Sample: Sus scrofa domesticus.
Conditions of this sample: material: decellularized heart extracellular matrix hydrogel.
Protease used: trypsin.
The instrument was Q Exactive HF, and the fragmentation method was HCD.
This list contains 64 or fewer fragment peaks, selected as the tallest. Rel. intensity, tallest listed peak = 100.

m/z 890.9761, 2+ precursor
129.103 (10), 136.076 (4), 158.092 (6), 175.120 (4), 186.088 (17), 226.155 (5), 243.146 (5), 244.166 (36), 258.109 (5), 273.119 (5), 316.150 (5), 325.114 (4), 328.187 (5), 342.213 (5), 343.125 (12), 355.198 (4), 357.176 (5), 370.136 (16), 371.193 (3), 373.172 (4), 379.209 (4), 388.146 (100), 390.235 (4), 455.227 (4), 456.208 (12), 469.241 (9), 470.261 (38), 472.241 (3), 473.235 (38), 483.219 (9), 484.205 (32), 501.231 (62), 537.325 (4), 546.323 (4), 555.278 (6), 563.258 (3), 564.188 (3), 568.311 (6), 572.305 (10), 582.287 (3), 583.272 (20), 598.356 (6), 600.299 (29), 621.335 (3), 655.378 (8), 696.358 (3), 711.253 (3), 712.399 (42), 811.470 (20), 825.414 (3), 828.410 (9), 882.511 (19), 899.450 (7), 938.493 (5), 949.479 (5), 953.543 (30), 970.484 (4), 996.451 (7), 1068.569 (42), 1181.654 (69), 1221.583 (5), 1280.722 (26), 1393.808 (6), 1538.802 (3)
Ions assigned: y2 +PK = 244.166, y4 +PE = 470.261, y5 +K = 598.356, y6 +G = 655.378, y7 +G = 712.399, y8 +V = 811.470, y9 +A = 882.511, y10 +A = 953.543, y11 +D = 1068.569, y12 +L = 1181.654, y13 +V = 1280.722, y14 +L = 1393.808, b2 +[+57.0215]-AG = 186.088, b3 +S = 273.119, b4 +D = 388.146, b5 +L = 501.231, b6 +V = 600.299, b8 +LD = 828.410, b9 +A = 899.450, b10 +A = 970.484, y1-H2O = 129.103, y2-H2O = 226.155, y3-H2O = 355.198, b4-H2O = 370.136, b5-H2O = 483.219, b6-H2O = 582.287, b15-NH3++ = 696.358, a2 = 158.092, a5 = 473.235, a6 = 572.305, internal-GGK = 243.146, internal-DAA = 258.109, internal-SDL = 316.150, internal-DLV = 328.187, internal-VGGK = 342.213, internal-DAAV = 357.176, internal-LDAA = 371.193, internal-GSDL = 373.172
Top hit: [+57.0215]-AGSDLVLDAAVGGKPEPK
Reliability: about even, 40%
Competing matches: none close